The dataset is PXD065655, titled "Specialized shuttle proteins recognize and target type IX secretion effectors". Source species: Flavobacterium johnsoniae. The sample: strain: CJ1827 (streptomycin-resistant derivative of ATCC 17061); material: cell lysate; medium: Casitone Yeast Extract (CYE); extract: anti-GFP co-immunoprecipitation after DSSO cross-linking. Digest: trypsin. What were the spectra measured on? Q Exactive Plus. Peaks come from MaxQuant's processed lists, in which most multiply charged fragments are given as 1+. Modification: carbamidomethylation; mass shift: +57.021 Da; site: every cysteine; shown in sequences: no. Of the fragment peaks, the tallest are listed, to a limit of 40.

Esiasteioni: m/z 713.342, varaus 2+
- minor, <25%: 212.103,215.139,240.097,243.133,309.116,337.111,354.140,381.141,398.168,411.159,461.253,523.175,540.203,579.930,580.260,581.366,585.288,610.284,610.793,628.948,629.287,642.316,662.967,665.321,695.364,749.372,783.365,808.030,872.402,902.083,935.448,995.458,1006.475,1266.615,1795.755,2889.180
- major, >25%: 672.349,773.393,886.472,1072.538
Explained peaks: 461.253 [y3]; 672.349 [y5]; 773.393 [y6]; 886.472 [y7]; 1072.538 [y9]; 642.316 [y11 2+]; 240.097 [b2]; 354.140 [b3]; 411.159 [b4]; 540.203 [b5]; 585.288 [y10-NH3 2+]; 1266.615 [y11-NH3]; 337.111 [b3-NH3]; 523.175 [b5-NH3]; 212.103 [a2]; 215.139 [int. LT]; 243.133 [int. EL]; 398.168 [int. PNGE]
Best match: [Formyl]-NPNGELTPNWQK [0.90]
Calculated mass: 1424.6684 Da; Intensity explained: 65%; Bonds covered: 8 of 11; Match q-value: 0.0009